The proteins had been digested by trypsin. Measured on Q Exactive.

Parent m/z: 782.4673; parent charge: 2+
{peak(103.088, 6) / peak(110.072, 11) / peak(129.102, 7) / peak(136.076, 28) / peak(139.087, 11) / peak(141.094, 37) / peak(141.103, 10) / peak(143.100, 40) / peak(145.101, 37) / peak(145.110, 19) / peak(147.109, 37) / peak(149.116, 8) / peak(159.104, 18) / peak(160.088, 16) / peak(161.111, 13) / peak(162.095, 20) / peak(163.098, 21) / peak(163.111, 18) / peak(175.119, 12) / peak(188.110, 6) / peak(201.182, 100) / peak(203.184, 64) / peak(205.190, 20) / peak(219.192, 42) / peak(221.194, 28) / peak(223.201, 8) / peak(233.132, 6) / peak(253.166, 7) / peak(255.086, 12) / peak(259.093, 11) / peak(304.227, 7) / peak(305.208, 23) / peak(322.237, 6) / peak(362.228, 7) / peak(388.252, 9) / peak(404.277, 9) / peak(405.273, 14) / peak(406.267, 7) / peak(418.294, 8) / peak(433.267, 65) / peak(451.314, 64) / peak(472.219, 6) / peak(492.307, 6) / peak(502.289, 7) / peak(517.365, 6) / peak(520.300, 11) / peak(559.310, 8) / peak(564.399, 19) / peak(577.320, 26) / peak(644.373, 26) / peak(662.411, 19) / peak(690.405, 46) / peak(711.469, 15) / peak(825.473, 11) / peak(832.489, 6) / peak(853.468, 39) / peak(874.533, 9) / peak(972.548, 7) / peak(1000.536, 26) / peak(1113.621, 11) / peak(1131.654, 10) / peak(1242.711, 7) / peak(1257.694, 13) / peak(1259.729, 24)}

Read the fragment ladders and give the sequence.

At charge 2+, a precursor m/z of 782.4673 gives a neutral mass of 1562.920 Da.

y series from the C-terminal end, starting value H2O + H+ (19.018):
y1 451.314: +432.296 = K(+304.21)
y2 564.399: +113.085 = L/I
y3 711.469: +147.070 = F
y4 874.533: +163.064 = Y
y? 1131.654: +257.121 = a gap that may be A + W, or E + Q (this step gives no order)
Beyond the last y ion, up to the whole peptide (MH+): 432.27 = Q with the terminal +304.21

b ladder as read from the N-terminus, with a proton (1.007) as the base:
b1 433.267: +432.260 = Q with the terminal +304.21
b2 520.300: +87.033 = S
b3 577.320: +57.020 = G
b4 690.405: +113.085 = L/I
b5 853.468: +163.063 = Y
b6 1000.536: +147.068 = F
b7 1113.621: +113.085 = L/I
The gap from the last b ion to the whole peptide (MH+, less water) is 432.30, which corresponds to K(+304.21)

The matching peptide is (+304.21)-QSGLYFIK(+304.21); 1562.928 Da is its calculated mass. Telling L from I takes more than these masses.

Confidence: firm, 99%
Peak annotations:
136.076	imm Y
305.208	cleaved tag
405.273	a(1)
433.267	b(1)
451.314	y(1)
492.307	a(2)
502.289	b(2)-H2O
520.300	b(2)
559.310	b(3)-H2O
564.399	y(2)
577.320	b(3)
662.411	a(4)
690.405	b(4)
711.469	y(3)
825.473	a(5)
853.468	b(5)
874.533	y(4)
1000.536	b(6)
1113.621	b(7)
1131.654	y(7)